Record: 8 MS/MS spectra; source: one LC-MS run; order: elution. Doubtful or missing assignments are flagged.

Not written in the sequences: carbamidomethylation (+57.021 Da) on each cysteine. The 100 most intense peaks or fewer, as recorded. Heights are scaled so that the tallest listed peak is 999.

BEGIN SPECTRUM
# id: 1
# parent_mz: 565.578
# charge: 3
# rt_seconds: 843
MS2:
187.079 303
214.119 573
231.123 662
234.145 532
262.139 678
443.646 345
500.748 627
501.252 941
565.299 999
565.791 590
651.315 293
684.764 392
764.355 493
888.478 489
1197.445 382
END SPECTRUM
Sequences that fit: {"VNIHEDHNNNMDDK": 0.60}
Peak annotations: [(262.139, "y2"), (684.764, "y11²⁺"), (214.119, "b2")]

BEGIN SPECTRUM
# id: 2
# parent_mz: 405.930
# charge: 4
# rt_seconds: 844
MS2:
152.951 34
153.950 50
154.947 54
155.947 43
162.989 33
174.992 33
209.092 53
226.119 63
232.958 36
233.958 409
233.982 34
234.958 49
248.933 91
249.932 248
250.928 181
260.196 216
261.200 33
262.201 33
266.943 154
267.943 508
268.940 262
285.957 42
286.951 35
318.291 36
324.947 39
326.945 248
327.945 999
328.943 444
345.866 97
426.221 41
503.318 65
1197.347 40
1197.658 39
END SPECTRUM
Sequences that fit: no confident match

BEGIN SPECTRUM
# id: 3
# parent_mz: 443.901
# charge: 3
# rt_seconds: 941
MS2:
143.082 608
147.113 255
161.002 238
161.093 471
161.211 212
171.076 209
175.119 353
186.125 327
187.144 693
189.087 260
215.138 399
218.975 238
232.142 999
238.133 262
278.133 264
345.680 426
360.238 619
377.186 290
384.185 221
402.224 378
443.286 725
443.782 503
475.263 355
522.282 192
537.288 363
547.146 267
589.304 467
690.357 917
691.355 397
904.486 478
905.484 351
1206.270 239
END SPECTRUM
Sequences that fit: none found
Some peaks fit a peptide that may have been co-isolated: STGKQNHITITNDKGR (4+), giving y1 175.119, b2 189.087, y2 232.142, y3 360.238, y4 475.263, y5 589.304, y6 690.357, y8 904.486

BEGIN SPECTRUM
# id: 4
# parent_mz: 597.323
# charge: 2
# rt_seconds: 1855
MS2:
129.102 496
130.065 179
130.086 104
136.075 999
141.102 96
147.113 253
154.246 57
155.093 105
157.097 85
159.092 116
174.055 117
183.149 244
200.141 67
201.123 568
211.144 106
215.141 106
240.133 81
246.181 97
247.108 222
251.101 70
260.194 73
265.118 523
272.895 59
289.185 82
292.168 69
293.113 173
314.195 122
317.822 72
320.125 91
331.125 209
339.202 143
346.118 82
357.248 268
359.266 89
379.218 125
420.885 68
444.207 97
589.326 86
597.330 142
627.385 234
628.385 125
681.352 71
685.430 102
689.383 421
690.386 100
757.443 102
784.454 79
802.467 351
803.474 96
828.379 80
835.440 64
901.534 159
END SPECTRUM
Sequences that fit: {"EYVITNDLVK": 0.95}
Modifications: none
Explained intensity: 49%
Peak annotations: [(147.113, "y1"), (246.181, "y2"), (359.266, "y3"), (689.383, "y6"), (802.467, "y7"), (901.534, "y8"), (293.113, "b2"), (129.102, "y1-H2O"), (130.086, "y1-NH3"), (784.454, "y7-H2O"), (265.118, "a2"), (331.125, "internal TND"), (444.207, "internal ITND"), (136.075, "Y immonium"), (690.386, "y6 M+1"), (803.474, "y7 M+1")]

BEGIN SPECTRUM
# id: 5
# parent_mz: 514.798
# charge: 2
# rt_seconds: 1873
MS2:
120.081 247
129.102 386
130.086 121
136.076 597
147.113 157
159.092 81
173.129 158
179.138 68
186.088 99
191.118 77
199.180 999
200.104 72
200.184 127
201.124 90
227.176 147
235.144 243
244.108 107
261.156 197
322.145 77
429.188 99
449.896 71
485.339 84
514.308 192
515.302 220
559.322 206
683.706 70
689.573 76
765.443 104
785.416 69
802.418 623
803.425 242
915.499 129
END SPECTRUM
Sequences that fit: {"LIGWGQINK": 0.90}
Modifications: none
Explained intensity: 60%
Peak annotations: [(147.113, "y1"), (261.156, "y2"), (559.322, "y5"), (802.418, "y7"), (915.499, "y8"), (227.176, "b2"), (129.102, "y1-H2O"), (130.086, "y1-NH3"), (199.180, "a2"), (186.088, "internal GQ"), (244.108, "internal GW"), (429.188, "internal GWGQ"), (159.092, "W immonium"), (200.184, "a2 M+1"), (803.425, "y7 M+1")]

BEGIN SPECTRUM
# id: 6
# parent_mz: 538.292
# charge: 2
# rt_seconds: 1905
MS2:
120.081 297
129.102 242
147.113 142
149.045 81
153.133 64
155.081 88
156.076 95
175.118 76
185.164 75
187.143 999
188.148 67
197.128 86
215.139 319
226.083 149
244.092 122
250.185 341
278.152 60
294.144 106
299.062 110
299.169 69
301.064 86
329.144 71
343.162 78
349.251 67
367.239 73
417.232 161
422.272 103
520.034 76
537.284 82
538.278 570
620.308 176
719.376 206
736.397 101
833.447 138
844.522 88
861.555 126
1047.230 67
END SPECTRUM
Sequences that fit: no peptide assigned

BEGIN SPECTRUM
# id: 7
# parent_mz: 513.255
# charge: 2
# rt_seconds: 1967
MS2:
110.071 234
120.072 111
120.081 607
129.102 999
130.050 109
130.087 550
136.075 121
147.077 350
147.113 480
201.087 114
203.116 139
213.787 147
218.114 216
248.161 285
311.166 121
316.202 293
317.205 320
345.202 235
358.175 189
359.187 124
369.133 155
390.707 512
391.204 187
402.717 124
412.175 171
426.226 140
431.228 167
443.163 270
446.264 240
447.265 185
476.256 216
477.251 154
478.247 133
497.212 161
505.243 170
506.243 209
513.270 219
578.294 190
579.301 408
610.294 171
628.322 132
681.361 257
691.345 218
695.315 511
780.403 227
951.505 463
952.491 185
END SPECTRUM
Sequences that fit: no peptide assigned

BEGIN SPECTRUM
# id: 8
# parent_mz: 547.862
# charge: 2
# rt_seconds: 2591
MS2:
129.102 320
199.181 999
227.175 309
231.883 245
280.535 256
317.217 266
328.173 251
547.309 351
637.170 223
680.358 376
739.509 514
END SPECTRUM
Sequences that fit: {"LLEPVLLLGK": 0.85}
Modifications: none
Explained intensity: 59%
Peak annotations: [(317.217, "y3"), (739.509, "y7"), (227.175, "b2"), (129.102, "y1-H2O"), (199.181, "a2")]

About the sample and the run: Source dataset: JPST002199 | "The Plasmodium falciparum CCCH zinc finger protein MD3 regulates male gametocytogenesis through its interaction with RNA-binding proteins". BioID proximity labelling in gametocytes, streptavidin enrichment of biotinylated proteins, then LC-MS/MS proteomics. Conditions of this sample: organism: Plasmodium falciparum. The protein sample was treated with trypsin for digestion. The experiment used HCD for fragmentation.